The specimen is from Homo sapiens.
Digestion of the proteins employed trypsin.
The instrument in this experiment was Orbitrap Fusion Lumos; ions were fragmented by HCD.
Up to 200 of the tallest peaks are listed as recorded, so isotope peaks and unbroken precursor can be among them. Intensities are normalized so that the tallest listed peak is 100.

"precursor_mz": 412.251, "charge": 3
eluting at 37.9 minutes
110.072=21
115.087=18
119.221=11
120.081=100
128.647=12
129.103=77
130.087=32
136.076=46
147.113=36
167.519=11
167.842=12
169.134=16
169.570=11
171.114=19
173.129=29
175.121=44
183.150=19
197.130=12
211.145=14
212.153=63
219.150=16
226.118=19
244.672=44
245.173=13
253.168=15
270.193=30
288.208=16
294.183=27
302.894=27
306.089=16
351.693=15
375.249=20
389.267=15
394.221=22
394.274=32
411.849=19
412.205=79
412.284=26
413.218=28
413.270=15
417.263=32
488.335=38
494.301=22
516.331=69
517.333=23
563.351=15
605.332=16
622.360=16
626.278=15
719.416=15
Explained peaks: 147.113 y1+ +K; 294.183 y2+ +F; 494.301 y4+ +SL; 622.360 y5+ +Q; 719.416 y6+ +P; 270.193 b2+ +LR; 417.263 b3+ +F; 516.331 b4+ +V; 129.103 y1-H2O+; 130.087 y1-NH3+; 605.332 y5-NH3+; 351.693 y6-NH3++; 253.168 b2-NH3+; 389.267 a3+; 488.335 a4+; 120.081 immonium F; 517.333 b4+ iso1
Call: LRFVPQSLFK
Posterior probability: 99%
Also possible: none found
Modified residues: none; Intensity explained: 43%; Cleavages seen: 7 of 9; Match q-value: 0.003; Observed mass: 1233.731 Da